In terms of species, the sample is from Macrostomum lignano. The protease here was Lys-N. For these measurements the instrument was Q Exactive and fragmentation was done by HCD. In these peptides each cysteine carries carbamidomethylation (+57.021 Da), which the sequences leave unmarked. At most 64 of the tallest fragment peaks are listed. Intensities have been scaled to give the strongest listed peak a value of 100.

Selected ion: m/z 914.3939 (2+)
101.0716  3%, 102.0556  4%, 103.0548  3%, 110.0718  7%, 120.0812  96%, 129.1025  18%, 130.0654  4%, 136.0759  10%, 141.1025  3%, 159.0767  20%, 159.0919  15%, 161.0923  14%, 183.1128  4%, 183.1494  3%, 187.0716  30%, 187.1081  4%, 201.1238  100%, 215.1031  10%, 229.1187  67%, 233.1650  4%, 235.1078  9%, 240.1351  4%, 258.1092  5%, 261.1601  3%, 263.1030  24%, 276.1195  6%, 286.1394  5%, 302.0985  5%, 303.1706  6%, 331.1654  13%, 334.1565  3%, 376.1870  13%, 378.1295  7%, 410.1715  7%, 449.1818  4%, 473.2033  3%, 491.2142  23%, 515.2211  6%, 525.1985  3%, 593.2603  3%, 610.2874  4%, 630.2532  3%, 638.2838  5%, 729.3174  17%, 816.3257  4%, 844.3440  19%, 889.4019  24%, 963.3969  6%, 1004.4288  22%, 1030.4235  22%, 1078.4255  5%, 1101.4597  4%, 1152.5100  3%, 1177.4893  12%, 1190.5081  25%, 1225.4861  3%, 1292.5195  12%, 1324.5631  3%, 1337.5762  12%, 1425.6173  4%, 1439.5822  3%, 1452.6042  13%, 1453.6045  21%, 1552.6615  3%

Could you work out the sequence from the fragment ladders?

Precursor m/z = 914.3939, charge = 2+, neutral mass = 1826.773 Da.

y-ion ladder, read starting at the C-terminus, from H2O plus a proton (19.018):
y2 161.0923: +142.0745 = a gap consistent with A + A
y3 276.1195: +115.0272 = D
y(n) 889.4019: +613.2824 = an unresolved gap
y(n) 1004.4288: +115.0269 = D
y(n) 1190.5081: +186.0793 = W
y(n) 1337.5762: +147.0681 = F
y(n) 1452.6042: +115.0280 = D
From the end of the y ladder to the whole peptide (MH+): 375.18 = an unresolved gap

b ions: N-terminus first, starting mass one proton (1.007):
b2 229.1187: +228.1114 = a mass that would fit D + L/I, or E + V, or M + P
b3 376.1870: +147.0683 = F
b4 491.2142: +115.0272 = D
b5 638.2838: +147.0696 = F
b(n) 1152.5100: +514.2262 = an unresolved gap
b(n) 1324.5631: +172.0531 = a mass that would fit D + G
b(n) 1453.6045: +129.0414 = E
b(n) 1552.6615: +99.0570 = V
From the last b ion to the whole peptide (MH+ - H2O): 257.11 = a mass that would fit A + W, or E + Q

Given the precursor mass, the b ion at 1152.5100 and the y ion at 889.4019 break bonds that are 213.12 apart: a mass that would fit G + R, or N + V

Sequence with mass gaps: [gap 228.1114]FDFWD[gap 213.12][gap 172.0531]EVD[gap 142.0745].

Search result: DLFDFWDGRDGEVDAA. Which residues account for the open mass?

DL weighs 228.111, for the gap of 228.1114.
GR weighs 213.123, for the gap of 213.12.
DG weighs 172.048, for the gap of 172.0531.
AA weighs 142.074, for the gap of 142.0745.
The whole peptide comes to 1826.775 Da, against 1826.773 measured.

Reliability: 0.99
Fragment matches: 201.12 is a2, 120.08 is Imm-F, 229.12 is b2, 187.07 is GE internal, 1190.51 is y11, 889.40 is y9, 263.10 is FD internal, 491.21 is b4, 1004.43 is y10, 1453.60 is b12, 159.08 is GE-CO internal, 159.09 is Imm-W, 161.09 is y2, 376.19 is b3, 1452.60 is y13, 1337.58 is y12, 215.10 is VD internal, 235.11 is FD-CO internal, 410.17 is FDF internal, 276.12 is y3, 286.14 is GEV internal, 638.28 is b5, 302.10 is DGE internal, 258.11 is y3-H2O, 610.29 is a5, 102.06 is Imm-E, 449.18 is DFW internal, 1425.62 is a12, 233.17 is LF-CO internal, 187.11 is VD-CO internal, 334.16 is FW internal, 1152.51 is b9, 1324.56 is b11, 473.20 is b4-H2O, 1552.66 is b13, 261.16 is LF internal